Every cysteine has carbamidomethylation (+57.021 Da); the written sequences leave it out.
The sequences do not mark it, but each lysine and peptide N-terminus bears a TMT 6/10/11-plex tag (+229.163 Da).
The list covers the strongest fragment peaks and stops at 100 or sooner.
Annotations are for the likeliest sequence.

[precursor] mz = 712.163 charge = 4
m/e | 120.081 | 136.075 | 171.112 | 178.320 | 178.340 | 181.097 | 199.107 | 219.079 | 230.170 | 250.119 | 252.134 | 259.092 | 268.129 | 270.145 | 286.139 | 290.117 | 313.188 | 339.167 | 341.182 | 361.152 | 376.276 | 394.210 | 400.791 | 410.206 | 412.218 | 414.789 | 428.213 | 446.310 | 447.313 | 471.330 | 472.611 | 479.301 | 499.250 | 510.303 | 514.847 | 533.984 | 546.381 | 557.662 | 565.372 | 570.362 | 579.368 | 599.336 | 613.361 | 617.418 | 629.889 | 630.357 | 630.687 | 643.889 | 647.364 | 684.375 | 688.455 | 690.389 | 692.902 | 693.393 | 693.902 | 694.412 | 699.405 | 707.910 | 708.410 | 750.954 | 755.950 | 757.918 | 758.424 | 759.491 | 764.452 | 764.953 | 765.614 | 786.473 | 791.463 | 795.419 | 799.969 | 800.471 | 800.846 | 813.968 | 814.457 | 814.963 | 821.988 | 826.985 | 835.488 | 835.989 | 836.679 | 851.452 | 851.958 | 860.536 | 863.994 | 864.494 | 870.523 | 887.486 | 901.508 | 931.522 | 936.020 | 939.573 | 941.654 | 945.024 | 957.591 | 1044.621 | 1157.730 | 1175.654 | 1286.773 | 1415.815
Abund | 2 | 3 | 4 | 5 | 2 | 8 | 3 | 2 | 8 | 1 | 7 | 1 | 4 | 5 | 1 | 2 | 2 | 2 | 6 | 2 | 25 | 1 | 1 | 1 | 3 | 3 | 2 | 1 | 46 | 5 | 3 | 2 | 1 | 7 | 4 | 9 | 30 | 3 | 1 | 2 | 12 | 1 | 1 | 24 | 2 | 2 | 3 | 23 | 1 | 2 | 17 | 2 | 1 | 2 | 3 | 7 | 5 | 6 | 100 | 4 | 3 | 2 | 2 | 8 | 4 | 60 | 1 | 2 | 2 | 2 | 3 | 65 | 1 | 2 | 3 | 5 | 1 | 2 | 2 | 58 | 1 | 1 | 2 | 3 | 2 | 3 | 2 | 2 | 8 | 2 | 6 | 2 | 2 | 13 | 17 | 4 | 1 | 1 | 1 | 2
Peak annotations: 171.11 = int(AV), 181.10 = int(PT-H2O), 199.11 = int(PT), 219.08 = int(MS), 230.17 = tag ion, 252.13 = int(PTA-H2O), 259.09 = int(EE), 268.13 = int(SPT-H2O), 270.15 = int(PTA), 286.14 = int(SPT), 290.12 = int(AMS), 313.19 = int(AAAV), 341.18 = int(PTAA), 361.15 = int(AAMS), 376.28 = y1, 412.22 = int(PTAAA), 414.79 = b4²⁺, 447.31 = y2, 471.33 = b5²⁺, 479.30 = y8²⁺, 514.85 = b6²⁺, 546.38 = y3, 570.36 = b7-H2O²⁺, 579.37 = b7²⁺, 617.42 = y4, 643.89 = b8²⁺, 688.46 = y5, 699.41 = b9-H2O²⁺, 707.91 = precursor-NH3⁴⁺, 708.41 = b9²⁺, 755.95 = b10-H2O²⁺, 759.49 = y6, 764.95 = b10²⁺, 791.46 = b11-H2O²⁺, 800.47 = b11²⁺, 826.99 = b12-H2O²⁺, 835.99 = b12²⁺, 860.54 = y7, 901.51 = b13²⁺, 936.02 = b14-H2O²⁺, 939.57 = y8-H2O, 941.65 = b5, 945.02 = b14²⁺, 957.59 = y8, 1044.62 = y9, 1157.73 = b7, 1286.77 = b8, 1415.82 = b9
Assignment: KGAILSEEELAAMSPTAAAVAK
Posterior probability: 0.99
Molecular formula: C117[13C]12H220N27[15N]3O38S
Matched intensity: 83%
Backbone bonds with an ion: 18 of 21
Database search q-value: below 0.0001
Organism: Homo sapiens
Neutral mass: 2844.623 Da

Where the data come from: Sample: Homo sapiens. The sample: material: cultured cells. Proteins were proteolysed with trypsin. Fragmentation by HCD; spectra measured on Orbitrap Fusion Lumos.